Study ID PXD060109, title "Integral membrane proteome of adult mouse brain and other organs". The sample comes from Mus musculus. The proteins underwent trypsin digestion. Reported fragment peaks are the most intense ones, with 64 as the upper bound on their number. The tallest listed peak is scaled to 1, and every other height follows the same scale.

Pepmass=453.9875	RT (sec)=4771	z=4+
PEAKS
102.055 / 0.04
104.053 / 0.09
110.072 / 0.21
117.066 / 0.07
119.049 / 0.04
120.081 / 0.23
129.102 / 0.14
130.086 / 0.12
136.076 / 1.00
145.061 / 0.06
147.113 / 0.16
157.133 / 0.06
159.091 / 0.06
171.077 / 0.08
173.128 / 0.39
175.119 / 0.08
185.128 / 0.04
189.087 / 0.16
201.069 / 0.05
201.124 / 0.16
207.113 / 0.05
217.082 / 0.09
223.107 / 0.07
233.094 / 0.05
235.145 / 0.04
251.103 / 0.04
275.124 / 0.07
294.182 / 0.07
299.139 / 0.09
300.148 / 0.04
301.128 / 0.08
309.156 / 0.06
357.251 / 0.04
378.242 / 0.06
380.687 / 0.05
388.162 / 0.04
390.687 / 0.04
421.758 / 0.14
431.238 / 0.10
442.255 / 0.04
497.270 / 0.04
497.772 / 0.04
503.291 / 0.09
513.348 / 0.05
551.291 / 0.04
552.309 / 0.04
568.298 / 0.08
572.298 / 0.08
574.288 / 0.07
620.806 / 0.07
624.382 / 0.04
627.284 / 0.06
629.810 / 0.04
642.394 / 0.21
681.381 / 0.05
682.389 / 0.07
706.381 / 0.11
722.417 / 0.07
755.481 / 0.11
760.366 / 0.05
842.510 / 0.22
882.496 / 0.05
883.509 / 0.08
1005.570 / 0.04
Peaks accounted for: 147.113 y1 | 357.251 y3 | 513.348 y4 | 642.394 y5 | 755.481 y6 | 378.242 y6++ | 842.510 y7 | 421.758 y7++ | 1005.570 y8 | 503.291 y8++ | 145.061 b2 | 129.102 y1-H2O | 130.086 y1-NH3 | 624.382 y5-H2O | 627.284 b6-H2O | 117.066 a2 | 173.128 SL-CO internal | 201.124 SL internal | 223.107 SY-CO internal | 233.094 SY-H2O internal | 251.103 SY internal | 301.128 YH internal | 388.162 SYH internal | 102.055 imm E | 110.072 imm H | 136.076 imm Y
Leading candidate: GSYHSLYYSIERPLK
Probability correct: 0.99
Also possible: -
Elemental formula: C84H125N21O24
Calculated mass: 1811.9206 Da
Share of listed intensity explained: 58%
Protein: Very-long-chain (3R)-3-hydroxyacyl-CoA dehydratase 2 (Hacd2, Q9D3B1)
Location: 68-82
Protein's organism: Mus musculus
Order not fixed by the main ion series: G1-S2, Y3-Y7, P13-L14